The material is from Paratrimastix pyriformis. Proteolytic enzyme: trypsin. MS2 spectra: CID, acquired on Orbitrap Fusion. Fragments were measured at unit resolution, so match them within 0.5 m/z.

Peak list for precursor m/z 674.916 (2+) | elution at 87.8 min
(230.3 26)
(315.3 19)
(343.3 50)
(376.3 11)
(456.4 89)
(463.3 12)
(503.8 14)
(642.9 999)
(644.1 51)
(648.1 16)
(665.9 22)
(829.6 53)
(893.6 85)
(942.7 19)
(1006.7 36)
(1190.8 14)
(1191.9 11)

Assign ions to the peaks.
y1 = 376.3; y2 = 463.3; y6 = 893.6; y7 = 1006.7; b1 = 343.3; b2 = 456.4; a1 = 315.3; parent-H2O²⁺ = 665.9

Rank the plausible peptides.
(+229.16)-ILPSM(+15.99)VSK(+229.16), secure

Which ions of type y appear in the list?
y1, y2, y6 and y7.

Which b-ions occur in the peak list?
b1 and b2.

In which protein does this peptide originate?
Dolichol-phosphate mannosyltransferase subunit 1 (PAPYR_4204, A0ABQ8UKS7), residues 175 to 182.